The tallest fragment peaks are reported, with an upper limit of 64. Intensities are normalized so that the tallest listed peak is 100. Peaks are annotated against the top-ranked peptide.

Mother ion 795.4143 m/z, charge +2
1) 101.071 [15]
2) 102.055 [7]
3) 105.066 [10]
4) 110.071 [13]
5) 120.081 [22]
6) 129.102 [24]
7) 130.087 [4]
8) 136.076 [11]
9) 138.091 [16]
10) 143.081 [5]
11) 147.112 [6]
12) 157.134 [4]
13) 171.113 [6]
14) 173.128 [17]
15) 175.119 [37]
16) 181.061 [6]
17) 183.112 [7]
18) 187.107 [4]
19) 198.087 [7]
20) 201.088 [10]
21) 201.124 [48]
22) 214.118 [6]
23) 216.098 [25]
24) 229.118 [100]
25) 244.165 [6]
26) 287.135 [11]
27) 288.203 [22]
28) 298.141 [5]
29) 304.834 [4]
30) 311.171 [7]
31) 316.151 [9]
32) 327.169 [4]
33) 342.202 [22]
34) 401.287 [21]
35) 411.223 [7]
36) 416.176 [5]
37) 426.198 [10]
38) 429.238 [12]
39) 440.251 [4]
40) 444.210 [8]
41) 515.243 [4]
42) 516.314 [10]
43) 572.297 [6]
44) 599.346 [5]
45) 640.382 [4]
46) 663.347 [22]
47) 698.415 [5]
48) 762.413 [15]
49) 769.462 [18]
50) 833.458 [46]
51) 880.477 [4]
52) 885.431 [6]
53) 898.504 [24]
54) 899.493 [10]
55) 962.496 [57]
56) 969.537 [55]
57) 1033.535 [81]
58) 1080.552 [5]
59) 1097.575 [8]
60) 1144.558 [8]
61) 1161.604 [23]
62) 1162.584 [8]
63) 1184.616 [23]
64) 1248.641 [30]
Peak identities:
y1 +R: 175.119
y2 +I: 288.203
y3 +L: 401.287
y4 +D: 516.314
y5 +M[Oxidation]: 663.347
y6 +V: 762.413
y7 +A: 833.458
y8 +E: 962.496
y9 +A: 1033.535
y10 +Q: 1161.604
y11 +S: 1248.641
b2 +ID: 229.118
b3 +L: 342.202
b4 +S: 429.238
y6-CH4SO: 698.415
y7-CH4SO: 769.462
y8-CH4SO: 898.504
y9-CH4SO: 969.537
y10-NH3: 1144.558
y10-H2O++: 572.297
b4-H2O: 411.223
a2: 201.124
AV internal: 171.113
SQ-H2O internal: 198.087
AE internal: 201.088
SQ internal: 216.098
SQA internal: 287.135
DLS-H2O internal: 298.141
DLS internal: 316.151
SQAE internal: 416.176
DLSQ internal: 444.210
Q immonium: 101.071
E immonium: 102.055
Best match: IDLSQAEAVM[Oxidation]DLIR
Match confidence: 0.99
Modified residues: oxidation on M10
Formula: C67H116N18O24S
Calculated monoisotopic mass: 1588.8131 Da
Intensity explained: 74%
Bonds covered: 12 of 13
Protein match: tRNA modification GTPase MnmE (mnmE, P25811)
Location: 125-138
Measured neutral mass: 1588.814 Da
Order taken from the database: I1-D2

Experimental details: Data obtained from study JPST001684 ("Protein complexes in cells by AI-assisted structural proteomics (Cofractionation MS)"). Origin (species): Bacillus subtilis subsp. subtilis str. 168. Digestion enzyme: trypsin. Instrument = Q Exactive.